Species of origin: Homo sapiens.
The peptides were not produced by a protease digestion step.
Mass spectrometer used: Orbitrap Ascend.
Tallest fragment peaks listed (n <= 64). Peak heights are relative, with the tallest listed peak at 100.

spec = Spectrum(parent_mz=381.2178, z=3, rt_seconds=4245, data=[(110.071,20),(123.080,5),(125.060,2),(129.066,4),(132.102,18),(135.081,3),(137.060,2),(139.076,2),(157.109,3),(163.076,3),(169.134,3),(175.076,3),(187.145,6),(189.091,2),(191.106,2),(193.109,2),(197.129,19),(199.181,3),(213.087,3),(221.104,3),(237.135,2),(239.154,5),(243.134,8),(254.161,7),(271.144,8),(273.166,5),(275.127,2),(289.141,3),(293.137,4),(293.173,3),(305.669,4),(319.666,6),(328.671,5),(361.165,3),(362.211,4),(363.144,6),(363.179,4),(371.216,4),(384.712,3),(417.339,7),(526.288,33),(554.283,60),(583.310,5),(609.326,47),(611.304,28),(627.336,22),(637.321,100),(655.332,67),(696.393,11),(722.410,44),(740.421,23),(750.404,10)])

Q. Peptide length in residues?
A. It has 9 residues.

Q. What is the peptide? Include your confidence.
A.
* RPYHTIIEI (high)

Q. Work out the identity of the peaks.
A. {"110.071": "imm(H)", "132.102": "y1", "237.135": "b2-NH3", "243.134": "y2-H2O", "254.161": "b2", "384.712": "b6++", "526.288": "a4", "554.283": "b4", "627.336": "a5", "637.321": "b5-H2O", "655.332": "b5", "750.404": "b6-H2O"}

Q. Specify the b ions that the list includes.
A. b2, b4, b5 and b6.

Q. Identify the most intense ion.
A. The ion observed at m/z 637.321 is b5-H2O. It represents the first 5 residues (RPYHT), charge 1+ after loss of water.